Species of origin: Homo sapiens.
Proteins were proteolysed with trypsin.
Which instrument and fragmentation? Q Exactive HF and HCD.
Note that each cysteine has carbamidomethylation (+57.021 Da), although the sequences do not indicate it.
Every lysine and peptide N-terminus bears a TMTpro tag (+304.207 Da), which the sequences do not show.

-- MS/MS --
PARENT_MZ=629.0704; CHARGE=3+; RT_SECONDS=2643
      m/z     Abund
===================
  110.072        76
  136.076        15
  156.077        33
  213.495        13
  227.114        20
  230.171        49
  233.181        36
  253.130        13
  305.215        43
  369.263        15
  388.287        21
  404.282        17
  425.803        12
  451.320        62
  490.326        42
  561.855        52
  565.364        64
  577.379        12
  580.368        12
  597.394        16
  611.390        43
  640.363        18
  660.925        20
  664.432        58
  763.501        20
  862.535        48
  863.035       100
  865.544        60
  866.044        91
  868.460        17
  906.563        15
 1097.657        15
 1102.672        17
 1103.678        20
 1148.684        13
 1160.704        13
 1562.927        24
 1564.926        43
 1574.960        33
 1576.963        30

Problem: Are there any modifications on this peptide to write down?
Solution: Yes, the peptide is modified: methylation on E4.

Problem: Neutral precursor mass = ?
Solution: Multiplying (m/z − 1.00728) by 3 gives a neutral mass of 1884.189 Da.

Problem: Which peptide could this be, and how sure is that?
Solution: KLEE[Methyl]VVNK
Probability correct: 90%
Other possibilities: none in contention

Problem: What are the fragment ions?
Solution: 305.215 intact tag; 369.263 b1 2+; 425.803 b2 2+; 451.320 y1; 490.326 b3 2+; 561.855 b4 2+; 565.364 y2; 611.390 b5 2+; 660.925 b6 2+; 664.432 y3; 763.501 y4; 906.563 y5; 1148.684 y7